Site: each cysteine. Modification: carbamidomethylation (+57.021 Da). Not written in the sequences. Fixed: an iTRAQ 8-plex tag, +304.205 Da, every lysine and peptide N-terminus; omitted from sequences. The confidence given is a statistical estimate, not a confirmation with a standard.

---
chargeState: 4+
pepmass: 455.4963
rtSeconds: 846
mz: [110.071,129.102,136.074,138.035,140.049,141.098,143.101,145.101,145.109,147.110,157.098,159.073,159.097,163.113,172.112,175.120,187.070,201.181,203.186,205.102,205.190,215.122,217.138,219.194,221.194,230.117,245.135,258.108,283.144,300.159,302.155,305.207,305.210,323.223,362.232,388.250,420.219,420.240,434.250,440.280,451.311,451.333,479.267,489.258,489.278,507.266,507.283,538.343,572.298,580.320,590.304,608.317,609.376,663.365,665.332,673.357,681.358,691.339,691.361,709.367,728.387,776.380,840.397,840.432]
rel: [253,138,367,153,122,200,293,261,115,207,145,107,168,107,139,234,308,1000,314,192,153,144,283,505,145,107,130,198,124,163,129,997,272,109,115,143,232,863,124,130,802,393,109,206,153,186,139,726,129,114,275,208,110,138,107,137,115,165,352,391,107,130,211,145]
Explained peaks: 451.311 (y1 +K), 538.343 (y2 +S), 609.376 (y3 +A), 420.240 (b1 +D), 507.266 (b2 +S), 608.317 (b3 +T), 709.367 (b4 +T), 840.397 (b5 +M), 489.258 (b2-H2O), 590.304 (b3-H2O), 691.361 (b4-H2O), 479.267 (a2), 580.320 (a3), 305.210 (intact tag)
Call: DSTTMIADAASK (0.99)
PTMs: only the fixed ones
Elemental formula: C62[13C]14H131N19[15N]2O27S
Calculated mass: 1817.9654 Da
Error: -5.1 ppm
Cleavages seen: 8 of 11
Measured neutral mass: 1817.956 Da
Order taken from the database: I6-A9

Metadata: The sample was sourced from Arachis hypogaea. Sample details: run type: fraction series; material: shell; extract: high-pH reversed-phase peptide fraction; itraq channels: mixed treatment conditions. The peptides come from proteins digested with trypsin. Mass spectrometer used: TripleTOF 5600.